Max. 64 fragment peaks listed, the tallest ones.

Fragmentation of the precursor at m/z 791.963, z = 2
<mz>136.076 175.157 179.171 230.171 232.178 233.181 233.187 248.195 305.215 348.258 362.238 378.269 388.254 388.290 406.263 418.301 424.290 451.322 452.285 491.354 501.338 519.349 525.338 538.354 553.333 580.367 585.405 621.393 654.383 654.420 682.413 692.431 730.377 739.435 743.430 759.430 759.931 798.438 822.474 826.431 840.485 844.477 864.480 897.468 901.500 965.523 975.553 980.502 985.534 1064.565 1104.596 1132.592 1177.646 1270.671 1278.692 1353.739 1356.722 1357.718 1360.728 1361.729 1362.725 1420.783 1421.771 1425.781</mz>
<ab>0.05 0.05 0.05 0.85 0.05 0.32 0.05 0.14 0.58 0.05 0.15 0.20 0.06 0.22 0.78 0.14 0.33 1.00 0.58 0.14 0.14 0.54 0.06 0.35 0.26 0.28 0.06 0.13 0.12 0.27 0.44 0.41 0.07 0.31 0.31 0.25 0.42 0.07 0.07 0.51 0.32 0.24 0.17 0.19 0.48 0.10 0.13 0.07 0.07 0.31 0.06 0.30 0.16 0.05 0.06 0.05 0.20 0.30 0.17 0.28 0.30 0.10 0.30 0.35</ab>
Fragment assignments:
451.322 → y(1)
406.263 → b(1)
305.215 → intact tag
519.349 → b(2)
901.500 → y(5)
682.413 → b(3)
840.485 → b(5)
1064.565 → y(6)
743.430 → y(3)
739.435 → b(4)
1132.592 → b(7)
580.367 → y(2)
654.420 → a(3)
844.477 → y(4)
378.269 → a(1)
1177.646 → y(7)
501.338 → b(2)-18
491.354 → a(2)
822.474 → b(5)-18
985.534 → b(6)-18
1104.596 → a(7)
136.076 → immonium Y
Interpretation: (+304.21)-TLYGTYEK(+304.21)
Match confidence: probable
Modified residues: a TMTpro tag on the N-terminus and a TMTpro tag on K8 | Chemical formula: C61[13C]14H117N11[15N]4O21 | Theoretical neutral mass: 1581.8900 Da | Explained intensity: 45% | Backbone bonds with an ion: 7 of 7

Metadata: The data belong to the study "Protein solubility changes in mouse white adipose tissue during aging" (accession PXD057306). The sample was prepared from Mus musculus. Sample details: run type: fraction series; material: white adipose tissue; fraction: basic pH reverse phase fraction 34. Peptides were generated by digestion with trypsin. Instrument: Q Exactive HF; fragmentation: HCD.